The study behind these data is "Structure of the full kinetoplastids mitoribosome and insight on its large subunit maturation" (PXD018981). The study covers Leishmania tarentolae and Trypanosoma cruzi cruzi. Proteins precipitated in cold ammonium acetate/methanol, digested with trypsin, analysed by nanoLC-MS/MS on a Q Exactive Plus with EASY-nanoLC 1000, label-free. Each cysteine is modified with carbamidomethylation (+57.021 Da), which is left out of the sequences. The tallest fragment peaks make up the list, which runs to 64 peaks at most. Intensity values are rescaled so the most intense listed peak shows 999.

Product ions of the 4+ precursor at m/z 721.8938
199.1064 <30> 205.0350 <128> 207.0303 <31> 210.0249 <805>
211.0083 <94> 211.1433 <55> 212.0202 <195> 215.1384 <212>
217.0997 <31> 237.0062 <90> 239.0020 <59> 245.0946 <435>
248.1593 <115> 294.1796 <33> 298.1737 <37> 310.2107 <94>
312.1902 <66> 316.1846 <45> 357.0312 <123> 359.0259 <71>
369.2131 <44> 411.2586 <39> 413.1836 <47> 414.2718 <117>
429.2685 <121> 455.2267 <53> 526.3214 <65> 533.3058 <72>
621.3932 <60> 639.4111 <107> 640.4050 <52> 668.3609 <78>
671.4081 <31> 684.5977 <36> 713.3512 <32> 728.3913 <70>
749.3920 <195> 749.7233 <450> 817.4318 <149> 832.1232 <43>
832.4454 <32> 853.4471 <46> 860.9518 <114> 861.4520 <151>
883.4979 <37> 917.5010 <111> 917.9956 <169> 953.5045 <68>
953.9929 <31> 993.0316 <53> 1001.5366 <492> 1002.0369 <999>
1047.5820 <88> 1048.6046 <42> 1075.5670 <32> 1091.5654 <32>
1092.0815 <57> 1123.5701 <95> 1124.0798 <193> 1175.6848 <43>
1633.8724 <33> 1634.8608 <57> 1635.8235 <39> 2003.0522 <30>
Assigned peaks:
* 248.16 = y2
* 533.31 = y4
* 749.39 = y6
* 1047.58 = y9
* 1175.68 = y10
* 1633.87 = y14
* 817.43 = y14^2+
* 860.95 = y15^2+
* 917.50 = y16^2+
* 1001.54 = y18^2+
* 1123.57 = y20^2+
* 668.36 = y24^4+
* 215.14 = b2
* 429.27 = b4
* 526.32 = b5
* 639.41 = b6
* 883.50 = b8
* 993.03 = y18-17^2+
* 310.21 = b3-18
* 411.26 = b4-18
* 621.39 = b6-18
* 294.18 = internal-ITP-18
* 298.17 = internal-LSP
* 312.19 = internal-ITP
* 316.18 = internal-TIT
* 369.21 = internal-PALS
* 413.18 = internal-PM(ox)PA
* 455.23 = internal-PIPM(ox)
* 640.41 = b6 isotope
* 861.45 = y15^2+ isotope
* 918.00 = y16^2+ isotope
* 1002.04 = y18^2+ isotope
* 1124.08 = y20^2+ isotope
* 1634.86 = y14 isotope
Candidates, best first:
1) LTITPIPM(ox)PALSPTMEKGKISEWVTK: 98%
Matched intensity: 56%; Neutral mass: 2883.546 Da